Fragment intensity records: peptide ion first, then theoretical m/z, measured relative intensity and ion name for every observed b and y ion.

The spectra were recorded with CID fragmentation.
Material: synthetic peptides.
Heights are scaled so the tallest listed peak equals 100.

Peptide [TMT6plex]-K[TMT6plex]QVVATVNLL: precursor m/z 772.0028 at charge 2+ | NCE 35
(1184.777 3.0) [b7]
(1085.708 3.0) [b6]
(984.661 4.0) [b5]
(913.624 5.0) [b4]
(814.555 3.0) [b3]
(715.487 5.0) [b2]
(706.456 77.0) [b9(2+)]
(649.913 100.0) [b8(2+)]
(592.892 13.0) [b7(2+)]
(587.428 1.0) [b1]
(543.358 17.0) [b6(2+)]
(492.834 8.0) [b5(2+)]

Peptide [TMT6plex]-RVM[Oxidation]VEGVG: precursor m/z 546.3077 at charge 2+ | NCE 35
(917.508 6.0) [b6]
(860.486 4.0) [b5]
(731.444 3.0) [b4]
(632.375 3.0) [b3]
(607.276 1.0) [y6]
(508.792 100.0) [b7(2+)]
(485.340 6.0) [b2]
(460.240 2.0) [y5]
(459.257 21.0) [b6(2+)]
(430.747 72.0) [b5(2+)]
(386.271 6.0) [b1]
(366.225 4.0) [b4(2+)]
(361.172 1.0) [y4]
(232.129 1.0) [y3]
(175.108 1.0) [y2]

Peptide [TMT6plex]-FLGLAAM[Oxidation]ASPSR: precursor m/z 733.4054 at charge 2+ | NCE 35
(976.488 50.0) [y10]
(660.428 100.0) [b4]
(490.323 50.0) [b2]
(377.239 100.0) [b1]

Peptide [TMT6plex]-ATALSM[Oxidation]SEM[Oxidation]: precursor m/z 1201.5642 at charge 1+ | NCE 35
(1036.518 100.0) [b8]
(907.476 25.0) [b7]
(901.364 7.0) [y8]
(820.444 23.0) [b6]
(800.316 2.0) [y7]
(729.279 3.0) [y6]
(673.408 34.0) [b5]
(616.195 2.0) [y5]
(586.376 45.0) [b4]
(473.292 22.0) [b3]
(402.255 8.0) [b2]

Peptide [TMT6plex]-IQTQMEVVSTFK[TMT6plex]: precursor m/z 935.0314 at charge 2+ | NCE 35
(1526.809 42.0) [y11]
(1493.787 5.0) [b11]
(1398.750 36.0) [y10]
(1346.719 4.0) [b10]
(1297.702 19.0) [y9]
(1245.671 18.0) [b9]
(1169.644 43.0) [y8]
(1158.639 71.0) [b8]
(1059.571 72.0) [b7]
(1038.603 36.0) [y7]
(960.502 66.0) [b6]
(909.561 43.0) [y6]
(831.460 36.0) [b5]
(810.492 67.0) [y5]
(711.424 100.0) [y4]
(699.879 4.0) [y10(2+)]
(624.392 2.0) [y3]
(523.344 2.0) [y2]
(471.313 33.0) [b2]
(376.276 34.0) [y1]
(343.254 24.0) [b1]

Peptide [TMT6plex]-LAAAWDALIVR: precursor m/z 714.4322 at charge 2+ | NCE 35
(1253.745 8.0) [b10]
(1154.677 9.0) [b9]
(1085.610 31.0) [y10]
(1041.593 15.0) [b8]
(1014.573 19.0) [y9]
(943.536 14.0) [y8]
(928.509 14.0) [b7]
(872.499 11.0) [y7]
(857.472 85.0) [b6]
(742.445 5.0) [b5]
(686.420 15.0) [y6]
(571.393 100.0) [y5]
(556.366 23.0) [b4]
(500.355 2.0) [y4]
(485.328 17.0) [b3]
(472.272 1.0) [y8(2+)]
(414.291 20.0) [b2]
(387.271 3.0) [y3]
(343.713 4.0) [y6(2+)]
(343.254 20.0) [b1]
(274.187 1.0) [y2]

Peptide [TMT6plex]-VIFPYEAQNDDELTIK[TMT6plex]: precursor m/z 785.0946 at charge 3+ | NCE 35
(1406.715 1.9) [b10]
(1177.646 7.4) [b8]
(1176.631 3.7) [y8]
(1062.588 11.1) [y7]
(1049.587 9.3) [b7]
(1013.023 5.6) [y15(2+)]
(978.550 13.0) [b6]
(956.481 1.9) [y14(2+)]
(947.561 5.6) [y6]
(882.946 48.1) [y13(2+)]
(849.507 7.4) [b5]
(834.420 9.3) [y12(2+)]
(832.534 3.7) [y5]
(752.888 29.6) [y11(2+)]
(703.492 25.9) [y4]
(688.367 9.3) [y10(2+)]
(686.444 5.6) [b4]
(652.848 7.4) [y9(2+)]
(590.407 51.9) [y3]
(589.391 25.9) [b3]
(588.819 7.4) [y8(2+)]
(489.360 55.6) [y2]
(474.284 7.4) [y6(2+)]
(442.323 20.4) [b2]
(376.276 100.0) [y1]
(329.239 5.6) [b1]

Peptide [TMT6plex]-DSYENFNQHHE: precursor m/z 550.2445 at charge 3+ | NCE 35
(1227.548 1.6) [b8]
(1099.489 4.8) [b7]
(985.446 14.5) [b6]
(925.391 16.1) [y7]
(838.378 83.9) [b5]
(811.348 25.8) [y6]
(751.337 58.1) [b10(2+)]
(724.335 95.1) [b4]
(664.280 100.0) [y5]
(652.768 33.9) [y10(2+)]
(609.252 16.1) [y9(2+)]
(595.292 87.1) [b3]
(527.720 35.5) [y8(2+)]
(463.199 87.1) [y7(2+)]
(432.229 43.5) [b2]
(422.178 22.6) [y3]
(406.178 29.0) [y6(2+)]
(345.197 45.2) [b1]
(332.644 21.0) [y5(2+)]
(285.119 22.6) [y2]
(275.622 3.2) [y4(2+)]

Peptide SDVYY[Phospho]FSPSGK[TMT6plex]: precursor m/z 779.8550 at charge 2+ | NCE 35
(1257.575 3.0) [y8]
(1183.434 4.0) [b10]
(1126.413 2.0) [b9]
(1094.512 19.0) [y7]
(1039.381 2.0) [b8]
(942.328 44.0) [b7]
(855.296 23.0) [b6]
(851.482 54.0) [y6]
(736.339 2.0) [y10(2+)]
(708.228 37.0) [b5]
(704.414 47.0) [y5]
(678.826 14.0) [y9(2+)]
(629.291 22.0) [y8(2+)]
(617.382 100.0) [y4]
(520.329 4.0) [y3]
(465.198 3.0) [b4]
(433.297 6.0) [y2]
(376.276 8.0) [y1]
(302.135 3.0) [b3]

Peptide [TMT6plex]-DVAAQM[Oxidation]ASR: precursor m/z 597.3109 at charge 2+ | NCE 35
(1019.503 21.0) [b8]
(932.471 16.0) [b7]
(861.434 14.0) [b6]
(849.425 56.0) [y8]
(750.356 34.0) [y7]
(714.398 35.0) [b5]
(679.319 12.0) [y6]
(608.282 7.0) [y5]
(586.340 30.0) [b4]
(515.303 28.0) [b3]
(480.223 10.0) [y4]
(444.266 31.0) [b2]
(425.216 2.0) [y8(2+)]
(375.682 2.0) [y7(2+)]
(345.197 100.0) [b1]
(340.163 1.0) [y6(2+)]
(333.188 7.0) [y3]
(262.151 5.0) [y2]
(175.119 9.0) [y1]

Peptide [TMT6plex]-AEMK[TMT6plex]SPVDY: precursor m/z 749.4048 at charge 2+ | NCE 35
(1197.602 2.0) [y8]
(1068.560 3.0) [y7]
(1005.580 2.0) [b5]
(937.519 1.0) [y6]
(918.548 2.0) [b4]
(658.868 100.0) [b8(2+)]
(601.354 11.0) [b7(2+)]
(561.290 1.0) [b3]
(503.294 6.0) [b5(2+)]
(459.778 4.0) [b4(2+)]
(430.250 4.0) [b2]
(301.207 2.0) [b1]

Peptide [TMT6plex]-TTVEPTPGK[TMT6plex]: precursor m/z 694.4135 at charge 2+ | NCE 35
(1057.609 14.0) [y8]
(1012.551 2.0) [b8]
(956.561 12.0) [y7]
(858.477 21.0) [b6]
(857.493 20.0) [y6]
(757.429 2.0) [b5]
(728.450 100.0) [y5]
(660.377 98.0) [b4]
(631.398 5.0) [y4]
(531.334 32.0) [b3]
(530.350 50.0) [y3]
(529.308 3.0) [y8(2+)]
(433.297 5.0) [y2]
(432.266 15.0) [b2]
(376.276 10.0) [y1]
(331.218 9.0) [b1]